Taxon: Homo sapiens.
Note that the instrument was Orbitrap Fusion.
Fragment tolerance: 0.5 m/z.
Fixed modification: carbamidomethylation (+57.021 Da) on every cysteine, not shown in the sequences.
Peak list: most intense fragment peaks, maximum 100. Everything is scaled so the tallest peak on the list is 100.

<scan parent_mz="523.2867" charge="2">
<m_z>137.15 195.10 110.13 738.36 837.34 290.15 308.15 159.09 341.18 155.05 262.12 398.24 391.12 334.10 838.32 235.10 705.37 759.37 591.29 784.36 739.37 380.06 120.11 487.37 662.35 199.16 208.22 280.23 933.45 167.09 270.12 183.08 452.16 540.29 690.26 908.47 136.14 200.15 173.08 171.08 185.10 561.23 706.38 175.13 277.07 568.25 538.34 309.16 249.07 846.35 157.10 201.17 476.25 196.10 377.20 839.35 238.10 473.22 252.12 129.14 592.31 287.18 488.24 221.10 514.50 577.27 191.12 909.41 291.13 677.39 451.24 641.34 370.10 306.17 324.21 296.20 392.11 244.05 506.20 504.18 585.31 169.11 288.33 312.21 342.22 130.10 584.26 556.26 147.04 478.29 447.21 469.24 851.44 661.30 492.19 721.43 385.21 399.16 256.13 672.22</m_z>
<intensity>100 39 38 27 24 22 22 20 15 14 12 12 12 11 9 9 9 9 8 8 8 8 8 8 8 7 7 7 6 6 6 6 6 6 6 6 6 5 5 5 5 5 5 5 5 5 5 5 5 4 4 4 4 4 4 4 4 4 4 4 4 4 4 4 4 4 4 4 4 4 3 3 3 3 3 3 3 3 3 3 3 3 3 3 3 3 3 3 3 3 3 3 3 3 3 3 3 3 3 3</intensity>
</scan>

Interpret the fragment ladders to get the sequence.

Taking the precursor at m/z 523.2867 with its charge of 2+, we get a neutral mass of 1044.559 Da.

y ladder, read from the C-terminal end, beginning with water plus a proton (19.018):
y ion 155.05: +136.03 = a stretch of undetermined residues
y ion 341.18: +186.13 = W
y ion 469.24: +128.06 = K/Q
y ion 540.29: +71.05 = A
y ion 641.34: +101.05 = T
y ion 738.36: +97.02 = P
y ion 851.44: +113.08 = L/I
y ion 908.47: +57.03 = G
Remaining mass between the last y ion and MH+: 137.10 = H

The b series is read from the N-terminus and starts from a proton (1.007):
b2 195.10: +194.09 = maybe G + H, or P + P; order not shown
b3 308.15: +113.05 = L/I
b5 506.20: +198.05 = maybe P + T, or V + V; order not shown
b6 577.27: +71.07 = A
b7 705.37: +128.10 = K/Q
What is left from the last b ion to MH+ less water: 322.19 = a stretch of undetermined residues

Reading, N- to C-terminus: HGLPTA(K/Q)W[136.03] (unresolved stretches are given as masses). L stands for leucine or isoleucine, which have the same mass.

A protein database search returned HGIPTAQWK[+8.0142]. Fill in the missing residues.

K[+8.0142] weighs 136.109, for the gap of 136.03.
Its calculated mass is 1044.560 Da, and the precursor gives 1044.559.

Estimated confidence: very high, 99%
Fragment matches:
137.15,y1-H2O
155.05,y1
159.09,imm. W
167.09,a2
195.10,b2
290.15,b3-H2O
308.15,b3
324.21,y2-NH3
341.18,y2
451.24,y3-H2O
469.24,y3
506.20,b5
540.29,y4
577.27,b6
641.34,y5
705.37,b7
706.38,b7 iso1
738.36,y6
739.37,y6 iso1
851.44,y7
908.47,y8
909.41,y8 iso1